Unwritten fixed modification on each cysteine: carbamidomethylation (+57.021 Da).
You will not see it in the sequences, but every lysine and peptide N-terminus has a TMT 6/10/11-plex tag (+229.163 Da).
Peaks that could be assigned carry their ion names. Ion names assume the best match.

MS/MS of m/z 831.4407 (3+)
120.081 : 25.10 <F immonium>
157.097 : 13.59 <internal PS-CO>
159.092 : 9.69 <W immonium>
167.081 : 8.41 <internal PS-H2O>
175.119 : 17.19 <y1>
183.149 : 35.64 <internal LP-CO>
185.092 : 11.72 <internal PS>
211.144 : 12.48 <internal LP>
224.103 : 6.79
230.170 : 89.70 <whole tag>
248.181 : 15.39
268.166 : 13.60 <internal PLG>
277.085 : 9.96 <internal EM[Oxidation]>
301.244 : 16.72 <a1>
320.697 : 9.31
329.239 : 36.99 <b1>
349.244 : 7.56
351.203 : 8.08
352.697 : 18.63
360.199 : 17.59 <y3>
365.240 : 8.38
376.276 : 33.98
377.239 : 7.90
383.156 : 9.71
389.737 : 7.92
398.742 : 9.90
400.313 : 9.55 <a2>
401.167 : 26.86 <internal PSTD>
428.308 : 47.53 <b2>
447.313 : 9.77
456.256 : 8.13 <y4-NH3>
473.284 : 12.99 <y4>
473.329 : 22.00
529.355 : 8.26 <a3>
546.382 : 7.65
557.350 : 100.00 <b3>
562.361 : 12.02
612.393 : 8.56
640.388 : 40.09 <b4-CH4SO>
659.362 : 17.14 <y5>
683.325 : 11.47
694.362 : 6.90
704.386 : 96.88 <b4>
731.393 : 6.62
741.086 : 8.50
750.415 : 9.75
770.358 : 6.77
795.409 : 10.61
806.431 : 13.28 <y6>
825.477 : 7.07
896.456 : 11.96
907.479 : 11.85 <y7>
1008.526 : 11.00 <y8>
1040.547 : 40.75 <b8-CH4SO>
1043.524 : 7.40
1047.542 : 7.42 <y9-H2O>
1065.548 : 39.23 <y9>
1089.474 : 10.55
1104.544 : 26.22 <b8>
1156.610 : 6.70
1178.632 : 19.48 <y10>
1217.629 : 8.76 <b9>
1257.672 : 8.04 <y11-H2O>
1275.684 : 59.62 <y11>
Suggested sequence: VVEM[Oxidation]PSTDLPLGTTFWLGQR (confidence 99%)
Formula: C110[13C]4H179N26[15N]O33S | Calculated monoisotopic mass: 2491.2984 Da | Mass error: +0.8 ppm | Matched intensity: 75% | Backbone bonds with an ion: 15 of 19 | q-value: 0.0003 | Stretches of unproven order: P5-D8, G18-Q19

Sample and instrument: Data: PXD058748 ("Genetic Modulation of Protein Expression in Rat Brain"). The sample analysed here came from Rattus norvegicus. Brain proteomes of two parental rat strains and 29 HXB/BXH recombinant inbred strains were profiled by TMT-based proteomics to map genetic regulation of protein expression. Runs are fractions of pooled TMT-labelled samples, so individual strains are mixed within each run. Recorded for this sample: material: whole brain. Enzyme used for proteolysis: trypsin. How were the spectra acquired? On Orbitrap Fusion, using HCD.